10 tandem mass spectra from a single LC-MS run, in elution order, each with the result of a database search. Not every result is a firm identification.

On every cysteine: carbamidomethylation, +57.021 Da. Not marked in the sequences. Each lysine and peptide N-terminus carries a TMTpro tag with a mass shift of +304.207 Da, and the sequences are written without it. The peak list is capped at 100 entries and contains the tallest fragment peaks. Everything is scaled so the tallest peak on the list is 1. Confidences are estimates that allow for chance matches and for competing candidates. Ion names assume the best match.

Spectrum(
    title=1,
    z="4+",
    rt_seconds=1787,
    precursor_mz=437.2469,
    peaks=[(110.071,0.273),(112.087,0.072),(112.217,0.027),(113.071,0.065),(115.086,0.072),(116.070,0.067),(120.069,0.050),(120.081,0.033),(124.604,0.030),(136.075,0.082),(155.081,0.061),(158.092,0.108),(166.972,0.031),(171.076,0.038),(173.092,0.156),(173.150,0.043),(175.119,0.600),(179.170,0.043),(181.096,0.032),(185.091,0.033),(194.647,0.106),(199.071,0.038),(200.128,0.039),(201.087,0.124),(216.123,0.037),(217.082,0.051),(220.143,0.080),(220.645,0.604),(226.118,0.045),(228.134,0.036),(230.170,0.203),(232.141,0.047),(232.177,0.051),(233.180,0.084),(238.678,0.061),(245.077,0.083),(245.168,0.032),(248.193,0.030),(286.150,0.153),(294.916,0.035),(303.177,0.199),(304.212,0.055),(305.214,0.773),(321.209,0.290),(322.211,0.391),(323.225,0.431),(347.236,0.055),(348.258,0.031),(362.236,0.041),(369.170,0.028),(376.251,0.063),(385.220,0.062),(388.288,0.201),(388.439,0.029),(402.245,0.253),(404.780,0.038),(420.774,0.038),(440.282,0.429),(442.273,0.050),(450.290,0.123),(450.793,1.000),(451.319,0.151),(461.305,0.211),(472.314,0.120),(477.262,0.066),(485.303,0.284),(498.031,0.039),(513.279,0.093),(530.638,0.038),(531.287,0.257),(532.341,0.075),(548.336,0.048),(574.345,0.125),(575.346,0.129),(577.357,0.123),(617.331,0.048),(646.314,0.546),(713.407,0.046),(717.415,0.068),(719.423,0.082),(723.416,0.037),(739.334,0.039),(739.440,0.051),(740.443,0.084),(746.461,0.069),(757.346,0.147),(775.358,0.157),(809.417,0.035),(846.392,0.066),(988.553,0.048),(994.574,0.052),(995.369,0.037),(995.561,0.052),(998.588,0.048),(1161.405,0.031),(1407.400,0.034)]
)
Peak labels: y1 at 175.119 | y2 at 303.177 | y3 at 402.245 | y4 at 531.287 | y5 at 646.314 | y6 at 775.358 | y7 at 846.392 | b2++ at 450.793 | y1-NH3 at 158.092 | y2-NH3 at 286.150 | y3-NH3 at 385.220 | y4-H2O at 513.279 | y6-H2O at 757.346 | a1 at 440.282 | imm(R-NH3) at 112.087 | imm(Y) at 136.075 | cleaved tag at 305.214
ID: YKAEDEVQR
Probability correct: 99%
Mods: only the fixed ones | Error: -1.1 ppm

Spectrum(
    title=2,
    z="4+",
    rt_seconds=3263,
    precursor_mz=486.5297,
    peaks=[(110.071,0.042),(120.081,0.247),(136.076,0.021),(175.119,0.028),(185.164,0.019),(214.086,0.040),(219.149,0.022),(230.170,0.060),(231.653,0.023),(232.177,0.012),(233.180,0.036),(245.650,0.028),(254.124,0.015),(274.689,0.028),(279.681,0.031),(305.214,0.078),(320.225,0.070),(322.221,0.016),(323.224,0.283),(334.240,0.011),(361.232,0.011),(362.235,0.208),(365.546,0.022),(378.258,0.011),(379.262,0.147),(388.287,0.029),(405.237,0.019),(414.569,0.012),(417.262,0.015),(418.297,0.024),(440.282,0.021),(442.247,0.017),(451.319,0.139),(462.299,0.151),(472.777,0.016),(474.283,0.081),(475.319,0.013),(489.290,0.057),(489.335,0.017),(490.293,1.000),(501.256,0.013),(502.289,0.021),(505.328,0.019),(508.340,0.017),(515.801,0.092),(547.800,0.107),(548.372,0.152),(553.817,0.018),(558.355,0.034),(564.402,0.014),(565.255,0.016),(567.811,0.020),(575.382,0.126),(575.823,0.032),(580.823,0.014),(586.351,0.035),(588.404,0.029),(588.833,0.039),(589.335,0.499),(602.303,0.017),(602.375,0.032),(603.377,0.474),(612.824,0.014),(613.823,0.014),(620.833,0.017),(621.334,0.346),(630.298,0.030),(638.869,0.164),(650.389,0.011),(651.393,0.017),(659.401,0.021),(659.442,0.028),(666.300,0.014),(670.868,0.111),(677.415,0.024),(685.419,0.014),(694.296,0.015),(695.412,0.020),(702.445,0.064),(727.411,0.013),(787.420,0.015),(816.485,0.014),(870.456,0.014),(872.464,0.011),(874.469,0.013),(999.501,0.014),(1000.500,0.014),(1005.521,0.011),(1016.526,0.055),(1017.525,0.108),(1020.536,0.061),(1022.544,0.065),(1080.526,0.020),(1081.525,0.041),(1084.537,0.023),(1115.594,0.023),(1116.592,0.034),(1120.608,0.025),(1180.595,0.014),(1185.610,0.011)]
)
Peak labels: y1 at 451.319 | y2 at 548.372 | y2++ at 274.689 | y3 at 677.415 | y4++ at 417.262 | y5++ at 474.283 | y6++ at 547.800 | y7++ at 621.334 | y8++ at 670.868 | y9++ at 727.411 | b1 at 362.235 | b2 at 490.293 | b3 at 603.377 | b4 at 702.445 | y3-H2O at 659.401 | y4-NH3 at 816.485 | y6-CH4SO++ at 515.801 | y7-CH4SO++ at 589.335 | y7-NH3++ at 612.824 | y8-CH4SO++ at 638.869 | y9-CH4SO++ at 695.412 | b3-NH3 at 586.351 | b4-NH3 at 685.419 | a1 at 334.240 | a2 at 462.299 | a3 at 575.382 | internal FM[Oxidation]NR at 565.255 | imm(F) at 120.081 | cleaved tag at 305.214
ID: GQIVFM[Oxidation]NREPK
Probability correct: 99%
Mods: oxidation on M6 | Error: -3.0 ppm

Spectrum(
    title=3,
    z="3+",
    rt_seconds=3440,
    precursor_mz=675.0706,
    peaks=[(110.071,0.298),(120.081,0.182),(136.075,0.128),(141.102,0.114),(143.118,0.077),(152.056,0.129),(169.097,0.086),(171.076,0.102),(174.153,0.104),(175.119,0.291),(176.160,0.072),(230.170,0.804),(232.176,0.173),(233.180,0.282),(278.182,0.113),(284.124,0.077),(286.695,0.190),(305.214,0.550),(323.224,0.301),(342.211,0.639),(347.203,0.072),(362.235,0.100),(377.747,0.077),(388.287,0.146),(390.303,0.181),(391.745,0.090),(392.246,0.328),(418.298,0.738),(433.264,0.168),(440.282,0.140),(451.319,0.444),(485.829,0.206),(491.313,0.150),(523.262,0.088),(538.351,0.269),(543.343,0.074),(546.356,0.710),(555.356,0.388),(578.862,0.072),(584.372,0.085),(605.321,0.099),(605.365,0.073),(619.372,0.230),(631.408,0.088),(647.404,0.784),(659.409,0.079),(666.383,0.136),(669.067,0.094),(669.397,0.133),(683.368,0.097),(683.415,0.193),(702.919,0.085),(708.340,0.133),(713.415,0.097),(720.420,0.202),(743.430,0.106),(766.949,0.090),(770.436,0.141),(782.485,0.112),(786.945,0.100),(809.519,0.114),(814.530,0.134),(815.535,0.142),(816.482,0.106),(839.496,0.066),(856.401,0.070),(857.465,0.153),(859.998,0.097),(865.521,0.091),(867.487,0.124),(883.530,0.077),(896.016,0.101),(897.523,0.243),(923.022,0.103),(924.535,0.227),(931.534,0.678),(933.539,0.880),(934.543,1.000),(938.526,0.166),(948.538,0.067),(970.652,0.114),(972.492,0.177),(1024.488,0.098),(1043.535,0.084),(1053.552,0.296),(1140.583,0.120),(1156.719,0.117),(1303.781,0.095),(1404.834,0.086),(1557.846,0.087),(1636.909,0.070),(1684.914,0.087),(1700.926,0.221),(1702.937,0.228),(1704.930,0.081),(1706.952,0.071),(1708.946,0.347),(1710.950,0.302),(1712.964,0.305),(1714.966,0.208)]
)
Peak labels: y1 at 451.319 | y2 at 538.351 | y3 at 970.652 | y3++ at 485.829 | y4++ at 543.343 | y5 at 1156.719 | y5++ at 578.862 | y6 at 1303.781 | y7 at 1404.834 | y7++ at 702.919 | y8++ at 766.949 | y9++ at 816.482 | b1 at 392.246 | b2 at 491.313 | b3 at 619.372 | b4 at 720.420 | b5 at 867.487 | b6 at 938.526 | b7 at 1053.552 | b8++ at 743.430 | b9++ at 786.945 | a5 at 839.496 | precursor-H2O+++ at 669.067 | precursor-NH3+++ at 669.397 | imm(F) at 120.081 | cleaved tag at 305.214
ID: SVQTFADKSK
Probability correct: 99%
Mods: only the fixed ones | Error: -1.6 ppm | Protein match: F-actin-capping protein subunit beta (CAPZB, P47756)

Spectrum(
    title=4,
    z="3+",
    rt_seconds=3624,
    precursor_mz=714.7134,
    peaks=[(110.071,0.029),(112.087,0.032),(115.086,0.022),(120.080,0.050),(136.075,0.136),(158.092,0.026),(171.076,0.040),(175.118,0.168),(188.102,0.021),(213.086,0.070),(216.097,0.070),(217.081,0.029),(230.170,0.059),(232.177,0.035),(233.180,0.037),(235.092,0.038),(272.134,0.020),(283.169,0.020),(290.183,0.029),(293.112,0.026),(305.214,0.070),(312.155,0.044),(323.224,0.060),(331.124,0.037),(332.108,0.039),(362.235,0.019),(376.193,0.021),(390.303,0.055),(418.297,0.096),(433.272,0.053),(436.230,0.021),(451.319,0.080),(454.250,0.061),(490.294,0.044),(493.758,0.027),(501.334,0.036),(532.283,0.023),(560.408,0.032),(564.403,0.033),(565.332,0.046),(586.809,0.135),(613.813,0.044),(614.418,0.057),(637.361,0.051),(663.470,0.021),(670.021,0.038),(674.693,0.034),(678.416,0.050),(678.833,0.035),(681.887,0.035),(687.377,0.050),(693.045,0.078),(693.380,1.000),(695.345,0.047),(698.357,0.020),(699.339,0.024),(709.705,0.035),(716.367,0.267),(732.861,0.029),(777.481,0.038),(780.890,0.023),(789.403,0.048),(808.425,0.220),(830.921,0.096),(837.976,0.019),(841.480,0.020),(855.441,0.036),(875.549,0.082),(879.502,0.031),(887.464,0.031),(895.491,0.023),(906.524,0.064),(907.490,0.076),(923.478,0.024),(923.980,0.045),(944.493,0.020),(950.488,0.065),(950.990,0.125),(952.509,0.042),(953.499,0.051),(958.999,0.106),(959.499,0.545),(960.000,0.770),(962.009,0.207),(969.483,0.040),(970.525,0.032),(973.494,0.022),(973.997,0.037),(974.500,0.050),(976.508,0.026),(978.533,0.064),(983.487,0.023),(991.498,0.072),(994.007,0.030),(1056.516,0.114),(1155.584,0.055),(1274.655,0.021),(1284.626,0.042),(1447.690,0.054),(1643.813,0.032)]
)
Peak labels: y1 at 175.118 | y3 at 376.193 | y5 at 532.283 | y7 at 716.367 | y9++ at 493.758 | y11++ at 586.809 | y13++ at 732.861 | y14++ at 789.403 | b1 at 418.297 | b2 at 565.332 | b3 at 678.416 | b4 at 841.480 | b5 at 970.525 | y1-NH3 at 158.092 | y2-NH3 at 272.134 | y7-H2O at 698.357 | y7-NH3 at 699.339 | y8-NH3 at 855.441 | y9-NH3 at 969.483 | y10-NH3 at 1056.516 | y11-NH3 at 1155.584 | y12-NH3 at 1284.626 | y13-NH3 at 1447.690 | y14-NH3++ at 780.890 | b2-CH4SO at 501.334 | b3-CH4SO at 614.418 | b4-CH4SO at 777.481 | b5-CH4SO at 906.524 | b5-H2O at 952.509 | a1 at 390.303 | precursor-CH4SO+++ at 693.380 | imm(R-NH3) at 112.087 | imm(Y) at 136.075 | cleaved tag at 305.214
ID: LM[Oxidation]IYEVSNRPSGVSNR
Probability correct: 99%
Mods: oxidation on M2 | Error: -1.9 ppm | Protein match: Immunoglobulin lambda variable 2-14 (IGLV2-14, P01704)

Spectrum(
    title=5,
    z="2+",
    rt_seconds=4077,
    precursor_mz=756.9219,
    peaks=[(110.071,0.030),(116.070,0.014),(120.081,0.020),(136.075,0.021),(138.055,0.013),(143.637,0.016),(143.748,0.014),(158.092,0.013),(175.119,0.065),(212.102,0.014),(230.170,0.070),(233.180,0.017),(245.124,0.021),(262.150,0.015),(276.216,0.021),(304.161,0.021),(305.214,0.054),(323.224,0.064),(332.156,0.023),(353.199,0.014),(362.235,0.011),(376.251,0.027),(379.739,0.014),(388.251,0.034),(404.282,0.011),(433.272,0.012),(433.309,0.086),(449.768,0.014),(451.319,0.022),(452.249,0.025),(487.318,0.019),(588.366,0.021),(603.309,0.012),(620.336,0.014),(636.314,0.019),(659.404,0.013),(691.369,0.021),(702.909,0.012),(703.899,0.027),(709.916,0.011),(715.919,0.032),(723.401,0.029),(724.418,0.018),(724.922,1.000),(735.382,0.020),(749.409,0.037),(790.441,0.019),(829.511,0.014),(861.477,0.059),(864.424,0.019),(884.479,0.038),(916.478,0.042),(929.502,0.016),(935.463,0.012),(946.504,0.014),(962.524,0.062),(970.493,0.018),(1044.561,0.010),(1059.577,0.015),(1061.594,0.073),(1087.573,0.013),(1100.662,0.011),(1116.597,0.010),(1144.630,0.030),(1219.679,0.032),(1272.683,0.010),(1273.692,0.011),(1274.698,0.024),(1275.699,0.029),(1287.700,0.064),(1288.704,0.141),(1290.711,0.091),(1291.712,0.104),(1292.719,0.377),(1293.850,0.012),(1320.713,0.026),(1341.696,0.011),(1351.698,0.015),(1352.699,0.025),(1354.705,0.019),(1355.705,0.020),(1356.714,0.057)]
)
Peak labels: y1 at 175.119 | y2 at 262.150 | y6 at 620.336 | y7 at 691.369 | y8 at 790.441 | y9 at 861.477 | y10 at 962.524 | y11 at 1061.594 | b1 at 452.249 | b4 at 723.401 | y1-NH3 at 158.092 | y2-NH3 at 245.124 | y3-NH3 at 332.156 | y6-NH3 at 603.309 | y11-NH3 at 1044.561 | b2-CH4SO at 487.318 | b3-CH4SO at 588.366 | b4-CH4SO at 659.404 | b6-CH4SO at 829.511 | b9-CH4SO at 1100.662 | b11-H2O at 1320.713 | precursor-CH4SO++ at 724.922 | cleaved tag at 305.214
ID: M[Oxidation]VTAVASALSSR
Probability correct: 90%
Mods: oxidation on M1 | Error: -0.6 ppm | Protein match: Hemoglobin subunit gamma-1 (HBG1, P69891)

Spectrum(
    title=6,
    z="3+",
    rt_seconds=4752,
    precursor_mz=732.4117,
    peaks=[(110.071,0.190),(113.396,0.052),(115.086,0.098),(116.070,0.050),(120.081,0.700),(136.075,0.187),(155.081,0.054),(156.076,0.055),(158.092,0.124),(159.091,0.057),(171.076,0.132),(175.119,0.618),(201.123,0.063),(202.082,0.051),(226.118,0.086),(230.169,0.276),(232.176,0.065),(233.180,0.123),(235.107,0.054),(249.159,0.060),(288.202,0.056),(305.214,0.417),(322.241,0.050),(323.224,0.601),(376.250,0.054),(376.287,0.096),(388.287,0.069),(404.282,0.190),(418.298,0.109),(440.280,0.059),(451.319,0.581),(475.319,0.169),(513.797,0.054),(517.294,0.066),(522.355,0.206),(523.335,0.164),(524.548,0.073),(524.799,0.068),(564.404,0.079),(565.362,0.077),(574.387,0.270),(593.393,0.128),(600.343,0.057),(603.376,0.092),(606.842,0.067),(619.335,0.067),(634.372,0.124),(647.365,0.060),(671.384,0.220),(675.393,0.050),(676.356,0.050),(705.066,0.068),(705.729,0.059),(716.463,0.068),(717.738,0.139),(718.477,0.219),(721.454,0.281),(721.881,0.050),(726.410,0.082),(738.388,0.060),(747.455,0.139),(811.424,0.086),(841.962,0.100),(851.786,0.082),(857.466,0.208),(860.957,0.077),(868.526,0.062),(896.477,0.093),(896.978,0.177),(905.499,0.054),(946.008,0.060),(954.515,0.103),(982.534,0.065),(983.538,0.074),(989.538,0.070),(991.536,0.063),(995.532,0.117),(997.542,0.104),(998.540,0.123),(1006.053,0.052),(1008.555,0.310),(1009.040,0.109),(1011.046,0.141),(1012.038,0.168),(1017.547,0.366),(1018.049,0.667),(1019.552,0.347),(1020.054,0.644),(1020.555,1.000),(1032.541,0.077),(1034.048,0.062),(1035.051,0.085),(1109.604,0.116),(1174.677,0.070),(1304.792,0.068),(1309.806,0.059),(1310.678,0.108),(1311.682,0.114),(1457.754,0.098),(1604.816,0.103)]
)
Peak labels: y1 at 175.119 | y2 at 288.202 | y5 at 600.343 | y6 at 671.384 | y14++ at 811.424 | y15++ at 860.957 | y16++ at 896.477 | b1 at 404.282 | b2 at 475.319 | b3 at 574.387 | b4 at 721.454 | b5 at 868.526 | b13++ at 841.962 | b15++ at 954.515 | y1-NH3 at 158.092 | y9-NH3 at 1008.555 | y10-NH3 at 1109.604 | y12-NH3 at 1310.678 | y13-NH3 at 1457.754 | y14-NH3 at 1604.816 | b15-NH3++ at 946.008 | a1 at 376.287 | precursor-H2O+++ at 726.410 | imm(F) at 120.081 | cleaved tag at 305.214 | y16++ isotope at 896.978 | y12-NH3 isotope at 1311.682
ID: VAVFFSNTPTRASPQLR
Probability correct: 99%
Mods: only the fixed ones | Error: -2.3 ppm | Protein match: Collagen alpha-3(VI) chain (COL6A3, P12111)

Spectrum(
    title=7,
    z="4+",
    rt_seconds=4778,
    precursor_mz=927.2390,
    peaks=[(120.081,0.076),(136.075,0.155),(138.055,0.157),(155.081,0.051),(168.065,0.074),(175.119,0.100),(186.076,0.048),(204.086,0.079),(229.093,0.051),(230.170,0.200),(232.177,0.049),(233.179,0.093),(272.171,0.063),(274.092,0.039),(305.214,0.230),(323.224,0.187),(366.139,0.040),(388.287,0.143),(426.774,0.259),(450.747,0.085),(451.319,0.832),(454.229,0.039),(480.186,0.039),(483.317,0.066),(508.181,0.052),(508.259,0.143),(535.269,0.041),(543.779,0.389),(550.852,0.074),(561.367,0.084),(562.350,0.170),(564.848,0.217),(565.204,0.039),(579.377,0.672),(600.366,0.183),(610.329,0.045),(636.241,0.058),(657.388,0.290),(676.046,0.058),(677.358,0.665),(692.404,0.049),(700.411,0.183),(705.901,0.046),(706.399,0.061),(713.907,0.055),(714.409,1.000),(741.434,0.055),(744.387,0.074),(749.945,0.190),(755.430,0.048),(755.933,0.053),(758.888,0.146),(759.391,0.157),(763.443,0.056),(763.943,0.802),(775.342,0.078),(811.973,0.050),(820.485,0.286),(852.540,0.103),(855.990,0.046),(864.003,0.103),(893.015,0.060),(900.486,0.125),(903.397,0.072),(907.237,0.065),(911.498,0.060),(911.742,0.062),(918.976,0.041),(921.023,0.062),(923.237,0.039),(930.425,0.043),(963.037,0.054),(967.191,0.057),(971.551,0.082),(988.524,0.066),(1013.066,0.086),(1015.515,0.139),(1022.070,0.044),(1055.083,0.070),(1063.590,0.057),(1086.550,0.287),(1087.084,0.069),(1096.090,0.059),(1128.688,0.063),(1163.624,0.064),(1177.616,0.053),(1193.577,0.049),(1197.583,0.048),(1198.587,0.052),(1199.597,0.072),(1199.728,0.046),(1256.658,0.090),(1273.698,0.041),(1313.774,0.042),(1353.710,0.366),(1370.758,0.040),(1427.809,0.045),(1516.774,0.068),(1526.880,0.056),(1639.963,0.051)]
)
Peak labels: y1 at 451.319 | y2 at 579.377 | b2 at 852.540 | b2++ at 426.774 | b3++ at 483.317 | b4 at 1128.688 | b4++ at 564.848 | b5 at 1199.728 | b5++ at 600.366 | b6 at 1313.774 | b6++ at 657.388 | b7 at 1427.809 | b7++ at 714.409 | b8 at 1526.880 | b8++ at 763.943 | b13++ at 988.524 | y2-H2O at 561.367 | y2-NH3 at 562.350 | y3-H2O at 692.404 | b7-NH3++ at 705.901 | b8-NH3++ at 755.430 | b11-H2O++ at 900.486 | internal PG at 155.081 | internal NN at 229.093 | internal PGIAD at 454.229 | internal PGIADR at 610.329 | imm(Y) at 136.075 | cleaved tag at 305.214 | b7-NH3++ isotope at 706.399 | b8-NH3++ isotope at 755.933
ID: KDLYANNVM[Oxidation]SGGTTM[Oxidation]YPGIADRMQK
Probability correct: 75%
Also possible: KDLYANNVM[Oxidation]SGGTTMYPGIADRM[Oxidation]QK (10%)
These differ only in where the modification sits.
Protein match: Actin, alpha skeletal muscle (ACTA1, P68133)

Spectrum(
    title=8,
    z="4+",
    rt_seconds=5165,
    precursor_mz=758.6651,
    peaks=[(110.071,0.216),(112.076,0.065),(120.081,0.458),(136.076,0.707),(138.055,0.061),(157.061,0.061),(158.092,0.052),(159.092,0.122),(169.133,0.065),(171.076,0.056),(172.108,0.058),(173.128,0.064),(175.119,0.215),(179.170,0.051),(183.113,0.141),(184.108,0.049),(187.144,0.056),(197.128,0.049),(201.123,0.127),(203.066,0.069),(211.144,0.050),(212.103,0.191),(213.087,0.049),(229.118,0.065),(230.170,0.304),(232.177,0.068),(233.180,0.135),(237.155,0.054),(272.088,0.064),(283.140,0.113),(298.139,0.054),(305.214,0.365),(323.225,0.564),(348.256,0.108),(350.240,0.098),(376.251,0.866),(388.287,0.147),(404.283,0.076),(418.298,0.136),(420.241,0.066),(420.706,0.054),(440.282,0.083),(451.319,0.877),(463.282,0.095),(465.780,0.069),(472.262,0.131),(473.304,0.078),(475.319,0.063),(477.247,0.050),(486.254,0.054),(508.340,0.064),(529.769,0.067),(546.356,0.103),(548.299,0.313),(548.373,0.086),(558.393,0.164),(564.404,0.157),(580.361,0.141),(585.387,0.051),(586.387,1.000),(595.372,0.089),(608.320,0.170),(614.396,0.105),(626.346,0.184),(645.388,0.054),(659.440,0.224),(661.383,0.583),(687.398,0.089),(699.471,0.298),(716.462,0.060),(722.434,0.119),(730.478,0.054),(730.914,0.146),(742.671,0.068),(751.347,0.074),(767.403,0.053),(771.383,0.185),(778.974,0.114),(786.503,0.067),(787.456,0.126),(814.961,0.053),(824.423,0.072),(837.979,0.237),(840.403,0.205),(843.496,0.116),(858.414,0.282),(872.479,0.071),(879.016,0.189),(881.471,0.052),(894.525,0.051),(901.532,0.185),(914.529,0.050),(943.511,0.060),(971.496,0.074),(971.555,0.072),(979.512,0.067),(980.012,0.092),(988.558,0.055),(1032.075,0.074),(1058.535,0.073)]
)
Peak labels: y1 at 175.119 | y8++ at 614.396 | y10++ at 722.434 | y11++ at 778.974 | y12++ at 843.496 | y13++ at 879.016 | y14++ at 914.529 | y15++ at 971.555 | b2 at 548.299 | b3 at 661.383 | b5 at 872.479 | b6 at 943.511 | y1-NH3 at 158.092 | precursor-CH4SO++++ at 742.671 | imm(H) at 110.071 | cleaved tag at 305.214
ID: QDLPNAM[Oxidation]NAAEITDKLGLHSLR
Probability correct: 98%
Mods: oxidation on M7 | Error: -3.4 ppm

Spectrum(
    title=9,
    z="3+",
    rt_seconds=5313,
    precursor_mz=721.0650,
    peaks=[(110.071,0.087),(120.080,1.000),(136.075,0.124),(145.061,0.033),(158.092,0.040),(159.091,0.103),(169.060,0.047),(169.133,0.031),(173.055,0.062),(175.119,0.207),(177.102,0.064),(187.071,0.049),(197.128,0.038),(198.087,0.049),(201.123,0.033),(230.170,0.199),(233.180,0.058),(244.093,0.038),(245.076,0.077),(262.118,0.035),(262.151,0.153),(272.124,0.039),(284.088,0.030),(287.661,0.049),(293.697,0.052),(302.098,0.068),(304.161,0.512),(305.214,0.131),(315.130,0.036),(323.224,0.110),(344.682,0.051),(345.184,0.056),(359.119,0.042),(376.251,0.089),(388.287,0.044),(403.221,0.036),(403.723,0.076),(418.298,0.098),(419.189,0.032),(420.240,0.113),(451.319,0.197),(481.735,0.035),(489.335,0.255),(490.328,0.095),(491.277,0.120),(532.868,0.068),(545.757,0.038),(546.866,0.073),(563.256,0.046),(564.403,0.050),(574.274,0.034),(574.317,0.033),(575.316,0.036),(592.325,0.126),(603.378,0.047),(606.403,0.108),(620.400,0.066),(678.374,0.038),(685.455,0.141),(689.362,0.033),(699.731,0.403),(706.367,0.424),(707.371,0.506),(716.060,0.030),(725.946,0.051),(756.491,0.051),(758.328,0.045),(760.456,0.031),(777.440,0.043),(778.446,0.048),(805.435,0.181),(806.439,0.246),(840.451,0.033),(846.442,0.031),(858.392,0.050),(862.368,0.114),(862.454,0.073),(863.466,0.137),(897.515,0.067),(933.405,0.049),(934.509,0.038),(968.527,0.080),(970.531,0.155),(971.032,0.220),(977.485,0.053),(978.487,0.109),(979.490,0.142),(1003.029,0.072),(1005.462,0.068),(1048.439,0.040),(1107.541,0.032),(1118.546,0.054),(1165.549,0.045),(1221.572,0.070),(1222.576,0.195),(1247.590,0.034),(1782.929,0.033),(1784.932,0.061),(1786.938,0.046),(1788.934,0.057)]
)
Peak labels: y1 at 175.119 | y2 at 304.161 | y3 at 419.189 | b1 at 418.298 | b3++ at 490.328 | b4++ at 546.866 | b5++ at 620.400 | y1-NH3 at 158.092 | y6-NH3 at 758.328 | y7-CH4SO at 858.392 | y8-CH4SO at 1005.462 | y9-CH4SO at 1118.546 | y10-CH4SO at 1247.590 | precursor-CH4SO+++ at 699.731 | imm(F) at 120.080 | cleaved tag at 305.214
ID: LKEIFM[Oxidation]QVEDER
Probability correct: 98%
Mods: oxidation on M6 | Error: -0.7 ppm | Protein match: Myosin-10 (MYH10, P35580)

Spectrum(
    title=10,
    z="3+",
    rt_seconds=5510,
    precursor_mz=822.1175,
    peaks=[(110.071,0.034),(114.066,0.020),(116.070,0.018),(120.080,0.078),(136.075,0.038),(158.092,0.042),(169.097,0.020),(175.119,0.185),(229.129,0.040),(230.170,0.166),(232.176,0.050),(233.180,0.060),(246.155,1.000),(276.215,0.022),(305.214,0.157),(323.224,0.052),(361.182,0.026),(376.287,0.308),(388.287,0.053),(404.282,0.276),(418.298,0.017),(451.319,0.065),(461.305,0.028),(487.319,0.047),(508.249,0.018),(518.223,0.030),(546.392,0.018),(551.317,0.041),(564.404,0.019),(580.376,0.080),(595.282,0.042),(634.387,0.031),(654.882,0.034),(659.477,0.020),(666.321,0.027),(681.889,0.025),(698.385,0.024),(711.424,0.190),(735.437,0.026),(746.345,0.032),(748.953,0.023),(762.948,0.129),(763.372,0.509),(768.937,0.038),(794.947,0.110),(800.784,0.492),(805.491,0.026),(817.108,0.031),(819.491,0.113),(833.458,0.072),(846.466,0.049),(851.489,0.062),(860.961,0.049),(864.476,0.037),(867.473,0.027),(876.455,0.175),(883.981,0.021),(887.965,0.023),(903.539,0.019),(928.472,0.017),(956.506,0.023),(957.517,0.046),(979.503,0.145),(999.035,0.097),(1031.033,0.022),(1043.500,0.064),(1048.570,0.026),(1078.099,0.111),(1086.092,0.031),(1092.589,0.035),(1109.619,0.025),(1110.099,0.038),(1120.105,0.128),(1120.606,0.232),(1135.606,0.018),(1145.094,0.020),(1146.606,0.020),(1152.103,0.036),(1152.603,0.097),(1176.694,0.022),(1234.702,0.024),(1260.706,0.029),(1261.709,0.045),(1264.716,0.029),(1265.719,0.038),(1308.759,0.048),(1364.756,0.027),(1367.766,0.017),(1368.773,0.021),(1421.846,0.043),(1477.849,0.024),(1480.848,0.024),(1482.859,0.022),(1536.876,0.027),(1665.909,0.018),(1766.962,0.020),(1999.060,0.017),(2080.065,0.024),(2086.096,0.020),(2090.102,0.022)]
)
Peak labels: y1 at 175.119 | y2 at 246.155 | y3 at 361.182 | y4 at 508.249 | y5 at 595.282 | y6 at 666.321 | y7 at 763.372 | y8 at 876.455 | y9 at 1308.759 | y9++ at 654.882 | y10 at 1421.846 | y10++ at 711.424 | y11 at 1536.876 | y11++ at 768.937 | y12 at 1665.909 | y12++ at 833.458 | y13 at 1766.962 | y13++ at 883.981 | y14++ at 957.517 | y15++ at 1031.033 | b1 at 404.282 | b2 at 551.317 | b3 at 698.385 | b5 at 928.472 | b6 at 1043.500 | b8++ at 794.947 | b9++ at 851.489 | b14++ at 1110.099 | y1-NH3 at 158.092 | y2-NH3 at 229.129 | y7-NH3 at 746.345 | y15-CH4SO++ at 999.035 | b2-CH4SO at 487.319 | b3-CH4SO at 634.387 | b4-CH4SO at 735.437 | b5-CH4SO at 864.476 | b6-CH4SO at 979.503 | b7-CH4SO at 1092.589 | a1 at 376.287 | precursor-CH4SO+++ at 800.784 | internal PA at 169.097 | internal PASFD at 518.223 | internal LK at 546.392 | internal LKL at 659.477 | imm(F) at 120.080 | cleaved tag at 305.214
ID: VM[Oxidation]FTEDLKLPASFDAR
Probability correct: 99%
Mods: oxidation on M2 | Error: -0.9 ppm | Protein match: Cathepsin B (CTSB, P07858)

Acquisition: Sample species: Homo sapiens. The digest was prepared with trypsin. Fragmentation by HCD; spectra measured on Orbitrap Exploris 480.